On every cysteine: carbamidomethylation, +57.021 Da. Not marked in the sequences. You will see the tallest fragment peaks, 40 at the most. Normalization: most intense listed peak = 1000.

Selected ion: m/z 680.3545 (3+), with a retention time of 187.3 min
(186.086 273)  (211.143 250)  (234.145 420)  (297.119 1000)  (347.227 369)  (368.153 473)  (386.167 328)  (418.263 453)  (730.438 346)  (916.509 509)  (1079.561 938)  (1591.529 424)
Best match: EANALGQYIYGEAQLAISK
Certainty: fairly high
Competing matches: none close
PTMs: none; Mass error: +2.2 ppm; Cleavages seen: 7 of 18; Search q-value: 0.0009
Fragment matches: 234.145 [y2] | 347.227 [y3] | 418.263 [y4] | 730.438 [y7] | 916.509 [y9] | 1079.561 [y10] | 386.167 [b4] | 297.119 [b3-H2O] | 368.153 [b4-H2O] | 186.086 [int AN]

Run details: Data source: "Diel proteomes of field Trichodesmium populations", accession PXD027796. Experimental condition: organism: Trichodesmium; material: colonies of mixed morphology; setting: open ocean surface, subtropical Atlantic; extract: SDS protein extract, tryptic digest. Digested with trypsin. Measurements were performed with Q Exactive HF as the instrument.